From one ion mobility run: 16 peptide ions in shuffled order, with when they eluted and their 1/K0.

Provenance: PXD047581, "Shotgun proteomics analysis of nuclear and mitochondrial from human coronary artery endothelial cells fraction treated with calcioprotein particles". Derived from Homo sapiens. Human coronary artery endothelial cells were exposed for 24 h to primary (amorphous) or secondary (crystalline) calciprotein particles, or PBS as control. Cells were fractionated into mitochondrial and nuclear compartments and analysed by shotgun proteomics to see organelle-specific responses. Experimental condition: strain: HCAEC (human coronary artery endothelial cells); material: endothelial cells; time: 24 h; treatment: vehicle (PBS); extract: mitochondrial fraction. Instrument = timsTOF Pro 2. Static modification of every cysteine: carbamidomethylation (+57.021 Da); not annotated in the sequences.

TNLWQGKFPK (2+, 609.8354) RT 22.8 min; 1/K0 = 0.949
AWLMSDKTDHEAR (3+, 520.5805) RT 14.2 min; 1/K0 = 0.836
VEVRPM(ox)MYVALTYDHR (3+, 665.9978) RT 29.0 min; 1/K0 = 0.927
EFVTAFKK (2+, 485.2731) RT 16.2 min; 1/K0 = 0.818
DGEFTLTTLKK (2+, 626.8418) RT 24.6 min; 1/K0 = 0.922
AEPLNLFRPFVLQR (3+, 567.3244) RT 45.8 min; 1/K0 = 0.781
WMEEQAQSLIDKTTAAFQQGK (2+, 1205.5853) RT 44.4 min; 1/K0 = 1.259
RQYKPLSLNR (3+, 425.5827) RT 10.6 min; 1/K0 = 0.773
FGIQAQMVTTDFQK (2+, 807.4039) RT 36.5 min; 1/K0 = 1.062
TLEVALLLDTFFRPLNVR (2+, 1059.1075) RT 54.4 min; 1/K0 = 1.314
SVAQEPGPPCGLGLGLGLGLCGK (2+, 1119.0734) RT 46.4 min; 1/K0 = 1.233
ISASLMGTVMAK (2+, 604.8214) RT 31.9 min; 1/K0 = 0.898
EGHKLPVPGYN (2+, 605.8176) RT 18.3 min; 1/K0 = 0.906
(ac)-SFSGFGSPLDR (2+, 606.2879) RT 15.3 min; 1/K0 = 0.879
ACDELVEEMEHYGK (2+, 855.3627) RT 30.2 min; 1/K0 = 1.098
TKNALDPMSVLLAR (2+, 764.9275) RT 41.2 min; 1/K0 = 1.043